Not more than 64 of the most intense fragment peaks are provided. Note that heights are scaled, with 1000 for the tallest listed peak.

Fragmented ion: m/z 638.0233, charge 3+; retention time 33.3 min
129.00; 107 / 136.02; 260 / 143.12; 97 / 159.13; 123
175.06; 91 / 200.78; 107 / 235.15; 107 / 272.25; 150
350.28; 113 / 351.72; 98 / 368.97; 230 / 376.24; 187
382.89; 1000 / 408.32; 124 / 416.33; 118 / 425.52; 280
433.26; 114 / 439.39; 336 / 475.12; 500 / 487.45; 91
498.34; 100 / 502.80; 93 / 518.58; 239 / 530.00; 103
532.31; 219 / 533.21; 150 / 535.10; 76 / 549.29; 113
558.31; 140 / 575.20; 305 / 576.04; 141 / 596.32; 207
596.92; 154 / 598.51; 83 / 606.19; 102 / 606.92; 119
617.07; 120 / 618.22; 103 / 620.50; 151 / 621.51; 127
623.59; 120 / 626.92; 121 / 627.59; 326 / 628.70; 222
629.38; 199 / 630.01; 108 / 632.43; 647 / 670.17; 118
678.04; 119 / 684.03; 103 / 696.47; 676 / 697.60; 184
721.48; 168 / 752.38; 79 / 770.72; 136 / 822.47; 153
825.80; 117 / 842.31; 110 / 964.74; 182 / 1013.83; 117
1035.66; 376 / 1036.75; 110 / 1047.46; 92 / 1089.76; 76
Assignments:
175.06 → y1+ +R
487.45 → y4+ +QLA
558.31 → y5+ +A
721.48 → y6+ +Y
425.52 → y7++ +K
964.74 → y8+ +D
1035.66 → y9+ +A
518.58 → y9++
575.20 → y10++ +I
627.59 → b6+
382.89 → b7++ +H
439.39 → b8++ +I
475.12 → b9++ +A
532.31 → b10++ +D
596.32 → b11++ +K
678.04 → b12++ +Y
632.43 → precursor-H2O+++
1036.75 → y9+ M+1
Leading candidate: IRGTAQHIADKYAQLAR
Confidence: high
Also possible: none close
Mods: none
Formula: C83H138N28O24
Explained intensity: 45%
Cleavages seen: 9 of 16
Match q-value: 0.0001
Order not shown by the fragments: I1-Q6, Q14-A16

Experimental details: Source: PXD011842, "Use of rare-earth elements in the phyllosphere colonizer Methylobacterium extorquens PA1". Sample origin: Methylorubrum extorquens PA1. Cells lysed in 8 M urea by sonication, reduced with TCEP, alkylated with iodoacetamide, trypsin-digested, C18-desalted; nanoLC on a 50 cm EASY-Spray C18 column, Orbitrap Fusion DDA top-speed with HCD and ion-trap MS2. Experimental condition: strain: PA1; material: bacterial cells. The digest was prepared with trypsin. Instrument = Orbitrap Fusion; fragmentation = HCD. Low-resolution MS/MS; allow 0.5 m/z on fragment masses.